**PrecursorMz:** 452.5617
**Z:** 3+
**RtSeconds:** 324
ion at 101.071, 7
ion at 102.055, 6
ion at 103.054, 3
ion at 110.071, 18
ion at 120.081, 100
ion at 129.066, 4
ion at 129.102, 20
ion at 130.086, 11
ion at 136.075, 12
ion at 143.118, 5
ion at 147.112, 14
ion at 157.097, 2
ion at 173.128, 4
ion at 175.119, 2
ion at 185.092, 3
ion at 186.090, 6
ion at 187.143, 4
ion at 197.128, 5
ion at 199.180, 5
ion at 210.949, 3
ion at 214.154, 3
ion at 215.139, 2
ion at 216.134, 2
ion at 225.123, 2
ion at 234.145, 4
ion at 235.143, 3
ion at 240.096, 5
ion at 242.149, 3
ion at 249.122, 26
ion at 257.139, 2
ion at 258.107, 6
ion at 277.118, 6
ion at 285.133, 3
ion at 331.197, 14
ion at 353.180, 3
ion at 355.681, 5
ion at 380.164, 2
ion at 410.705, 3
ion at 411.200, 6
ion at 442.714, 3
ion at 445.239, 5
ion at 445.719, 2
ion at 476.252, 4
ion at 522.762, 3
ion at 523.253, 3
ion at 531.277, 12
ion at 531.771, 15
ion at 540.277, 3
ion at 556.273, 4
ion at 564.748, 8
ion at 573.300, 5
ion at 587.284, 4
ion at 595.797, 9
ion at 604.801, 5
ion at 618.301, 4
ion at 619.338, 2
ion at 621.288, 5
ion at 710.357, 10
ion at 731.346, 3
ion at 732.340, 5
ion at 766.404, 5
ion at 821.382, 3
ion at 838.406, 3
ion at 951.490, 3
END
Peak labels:
y1 +K 147.11
y2 +S 234.15
y3 +P 331.20
y4 +N 445.24
y5 +Q 573.30
y6 +H 710.36
y6(2+) 355.68
y7 +Q 838.41
y8 +L 951.49
y8(2+) 476.25
y9(2+) +Q 540.28
y10(2+) +E 604.80
b2 +FE 277.12
y1-18 129.10
y1-17 130.09
y2-18 216.13
y3-18(2+) 157.10
y5-17 556.27
y7-17 821.38
y7-18(2+) 410.71
y7-17(2+) 411.20
y9-18(2+) 531.28
y9-17(2+) 531.77
y10-18(2+) 595.80
a2 249.12
int. PS 185.09
int. QL-28 214.15
int. EQ-18 240.10
int. QL 242.15
int. EQ 258.11
int. HQN 380.16
imm. Q 101.07
imm. E 102.06
imm. H 110.07
imm. F 120.08
Putative IDs:
1. FEQLQHQNPSK	99%
Mods: none
Calculated mass: 1354.6630 Da
Mass error: +0.2 ppm
Explained intensity: 76%
Bond coverage: 10 of 10
Protein match: Probable 2-oxoadipate dehydrogenase complex component E1 homolog (odhA, Q54VG0)
Protein positions: 129-139
Organism: Dictyostelium discoideum
Observed mass: 1354.663 Da
Residues whose order the peaks leave open: none

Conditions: The study's record names Dictyostelium discoideum and Salmonella enterica subsp. enterica serovar Typhimurium str. 14028S. Recorded for this sample: fraction: gel slice 3. Protease: trypsin. The fragmentation method was HCD, and the measurements were made on Q Exactive.